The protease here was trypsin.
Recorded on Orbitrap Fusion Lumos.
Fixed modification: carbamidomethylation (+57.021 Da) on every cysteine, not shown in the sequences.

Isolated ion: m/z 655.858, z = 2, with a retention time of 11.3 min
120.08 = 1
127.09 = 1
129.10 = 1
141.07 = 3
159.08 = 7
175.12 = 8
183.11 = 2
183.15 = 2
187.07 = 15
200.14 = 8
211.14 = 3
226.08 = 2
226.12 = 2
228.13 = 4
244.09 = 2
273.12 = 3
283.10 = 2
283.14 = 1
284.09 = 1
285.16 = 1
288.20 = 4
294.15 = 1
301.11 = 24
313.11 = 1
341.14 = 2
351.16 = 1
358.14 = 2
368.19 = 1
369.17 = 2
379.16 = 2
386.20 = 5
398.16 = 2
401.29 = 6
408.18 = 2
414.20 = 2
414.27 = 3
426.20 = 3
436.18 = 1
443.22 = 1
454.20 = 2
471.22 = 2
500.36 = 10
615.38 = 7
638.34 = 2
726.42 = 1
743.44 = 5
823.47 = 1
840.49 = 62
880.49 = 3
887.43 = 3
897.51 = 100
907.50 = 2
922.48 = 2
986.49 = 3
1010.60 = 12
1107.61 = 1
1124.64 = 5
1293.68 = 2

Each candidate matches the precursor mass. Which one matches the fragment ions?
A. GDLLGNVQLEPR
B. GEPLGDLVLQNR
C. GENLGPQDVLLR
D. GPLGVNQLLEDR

C, i.e. GENLGPQDVLLR. How many b and y ions does each candidate match? 1 for A, 3 for B, 14 for C and 1 for D.

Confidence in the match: 0.99
Peak labels:
mz,ion
175.12,y1
288.20,y2
401.29,y3
500.36,y4
615.38,y5
743.44,y6
840.49,y7
897.51,y8
1010.60,y9
1124.64,y10
187.07,b2
301.11,b3
414.20,b4
471.22,b5
726.42,y6-NH3
823.47,y7-NH3
880.49,y8-NH3
1107.61,y10-NH3
283.10,b3-H2O
284.09,b3-NH3
454.20,b5-NH3
159.08,a2
273.12,a3
386.20,a4
443.22,a5
200.14,internal NL-CO
226.08,internal EN-H2O
226.12,internal PQ
228.13,internal NL
244.09,internal EN
283.14,internal GPQ
285.16,internal NLG
341.14,internal PQD
398.16,internal GPQD